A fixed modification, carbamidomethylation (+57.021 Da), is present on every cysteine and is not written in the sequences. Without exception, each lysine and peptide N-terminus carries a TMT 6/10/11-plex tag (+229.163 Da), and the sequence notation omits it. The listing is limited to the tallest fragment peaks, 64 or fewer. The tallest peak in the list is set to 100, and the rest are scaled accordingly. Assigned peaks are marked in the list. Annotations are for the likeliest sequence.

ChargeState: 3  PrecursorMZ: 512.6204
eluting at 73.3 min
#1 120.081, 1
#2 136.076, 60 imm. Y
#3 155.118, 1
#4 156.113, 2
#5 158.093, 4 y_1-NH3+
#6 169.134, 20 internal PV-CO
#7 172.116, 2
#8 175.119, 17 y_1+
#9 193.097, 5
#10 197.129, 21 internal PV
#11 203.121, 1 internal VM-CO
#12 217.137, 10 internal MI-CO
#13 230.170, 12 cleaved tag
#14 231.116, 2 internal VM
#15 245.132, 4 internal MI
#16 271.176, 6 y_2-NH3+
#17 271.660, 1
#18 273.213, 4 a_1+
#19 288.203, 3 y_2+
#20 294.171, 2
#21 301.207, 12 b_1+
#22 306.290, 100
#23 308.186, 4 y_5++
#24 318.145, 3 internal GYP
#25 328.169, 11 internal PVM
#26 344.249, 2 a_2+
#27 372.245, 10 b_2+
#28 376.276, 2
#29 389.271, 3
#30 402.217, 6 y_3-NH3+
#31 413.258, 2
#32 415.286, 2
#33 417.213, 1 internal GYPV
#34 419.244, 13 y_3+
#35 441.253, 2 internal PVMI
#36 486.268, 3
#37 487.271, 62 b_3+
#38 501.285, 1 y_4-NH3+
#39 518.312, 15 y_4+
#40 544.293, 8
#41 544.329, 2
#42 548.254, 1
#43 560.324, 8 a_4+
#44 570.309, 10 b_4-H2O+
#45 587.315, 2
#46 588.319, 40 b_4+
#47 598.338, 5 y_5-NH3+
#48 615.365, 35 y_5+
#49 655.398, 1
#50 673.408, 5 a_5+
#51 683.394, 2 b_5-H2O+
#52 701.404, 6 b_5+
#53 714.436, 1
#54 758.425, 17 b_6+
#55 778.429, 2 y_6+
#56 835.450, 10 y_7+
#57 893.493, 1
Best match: AADTIGYPVMIR [very strong]
Modified residues: only the fixed ones | Formula: C66[13C]4H115N16[15N]O19S | Matched intensity: 76% | Cleavages seen: 11 of 11 | Protein match: Carbamoyl-phosphate synthase [ammonia], mitochondrial (Cps1, Q8C196) | Protein's organism: Mus musculus | Observed mass: 1534.839 Da | Stretches of unproven order: none

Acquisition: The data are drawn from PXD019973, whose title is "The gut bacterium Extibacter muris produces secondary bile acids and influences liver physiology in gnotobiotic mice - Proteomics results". The sample was sourced from Mus musculus. Peptides were generated by digestion with trypsin. Acquisition was done on Q Exactive HF.